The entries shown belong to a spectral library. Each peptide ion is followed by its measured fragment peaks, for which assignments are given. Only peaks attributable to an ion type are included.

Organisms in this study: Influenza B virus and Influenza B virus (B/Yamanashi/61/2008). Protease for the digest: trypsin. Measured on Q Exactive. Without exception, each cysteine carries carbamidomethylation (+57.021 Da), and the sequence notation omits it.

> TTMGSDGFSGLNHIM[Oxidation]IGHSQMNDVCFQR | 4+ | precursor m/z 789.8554
260.090;20 "int. GSD"
316.134;20 "b3-H2O"
450.249;20 "y3"
610.282;59 "y4"
709.349;89 "y5"
739.820;24 "y12^2+"
787.367;23 "y20^3+"
824.371;42 "y6"
855.394;28 "y22^3+"
926.422;24 "y15^2+"
938.421;77 "y7"
941.768;38 "y25^3+"
994.949;23 "y16^2+"
1069.462;83 "y8"
1137.027;30 "y19^2+"
1148.539;29 "y20-CH4SO^2+"
1180.529;57 "y20^2+"
1197.514;41 "y9"
1284.552;100 "y10"
1421.611;23 "y11"
1478.629;32 "y12"
1479.631;32 "y12 13C"
1674.755;22 "y14-CH4SO"
Confidence: confident

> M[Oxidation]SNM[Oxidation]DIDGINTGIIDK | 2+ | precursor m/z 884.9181
129.103;18 "y1-H2O"
130.087;19 "y1-NH3"
147.113;26 "y1"
216.101;13 "int. NT"
229.118;12 "int. DI"
235.077;31 "b2"
262.142;61 "y2"
349.122;19 "b3"
375.225;69 "y3"
377.116;21 "int. NM[Oxidation]D"
386.202;12 "int. GINT"
432.157;13 "b4-CH4SO"
545.332;31 "y5"
547.184;27 "b5-CH4SO"
646.380;36 "y6"
760.425;70 "y7"
930.530;69 "y9"
1045.556;100 "y10"
1158.646;31 "y11"
1273.668;32 "y12"
1356.708;29 "y13-CH4SO"
Confidence: confident

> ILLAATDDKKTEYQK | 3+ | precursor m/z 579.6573
129.103;18 "y1-H2O"
130.087;9 "y1-NH3"
136.076;10 "immonium Y"
147.114;11 "y1"
157.135;10 "int. LA-CO"
173.093;5 "int. AT"
185.129;18 "int. LA"
199.182;100 "a2"
227.177;53 "b2"
256.166;7 "int. LAA"
257.162;6 "y2-H2O"
258.146;11 "y2-NH3"
438.240;13 "y3"
520.280;8 "y8^2+"
567.277;5 "y4"
628.315;12 "y10^2+"
654.830;7 "y11-H2O^2+"
655.324;10 "y11-NH3^2+"
663.836;27 "y11^2+"
668.329;10 "y5"
690.350;5 "y12-H2O^2+"
690.846;13 "y12-NH3^2+"
699.354;51 "y12^2+"
746.892;16 "y13-H2O^2+"
755.895;71 "y13^2+"
796.424;12 "y6"
924.521;9 "y7"
1255.617;8 "y10"
Confidence: confident

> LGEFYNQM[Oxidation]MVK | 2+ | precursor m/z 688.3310
102.056;48 "immonium E"
120.082;66 "immonium F"
129.103;39 "y1-H2O"
130.087;33 "y1-NH3"
136.077;63 "immonium Y"
143.119;28 "a2"
147.114;55 "y1"
171.114;100 "b2"
187.073;43 "int. GE"
246.182;24 "y2"
249.126;26 "int. EF-CO"
272.163;20 "a3"
277.120;20 "int. EF"
300.158;84 "b3"
334.142;27 "int. GEF"
377.225;22 "y3"
524.259;26 "y4"
652.315;25 "y5"
702.368;43 "y6-CH4SO"
766.364;62 "y6"
865.427;55 "y7-CH4SO"
929.427;64 "y7"
1012.494;28 "y8-CH4SO"
1076.491;41 "y8"
1262.547;18 "y10"
Confidence: fairly confident
Not ruled out: LGEFYNQMM[Oxidation]VK, doubtful

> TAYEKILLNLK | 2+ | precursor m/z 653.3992
129.103;54 "y1-H2O"
130.087;21 "y1-NH3"
136.077;100 "immonium Y"
145.098;59 "a2"
147.114;46 "y1"
173.093;47 "b2"
199.182;19 "int. IL-CO"
227.176;12 "int. IL"
240.136;20 "int. EK-H2O"
258.147;13 "int. EK"
260.198;20 "y2"
265.119;10 "int. YE-CO"
293.115;19 "int. YE"
336.155;16 "b3"
341.221;10 "int. LLN"
374.242;27 "y3"
421.299;10 "y7^2+"
465.199;11 "b4"
487.325;22 "y4"
567.352;35 "y9^2+"
600.411;32 "y5"
602.872;13 "y10^2+"
706.379;13 "b6"
713.498;36 "y6"
841.591;31 "y7"
970.633;24 "y8"
1133.695;19 "y9"
Confidence: confident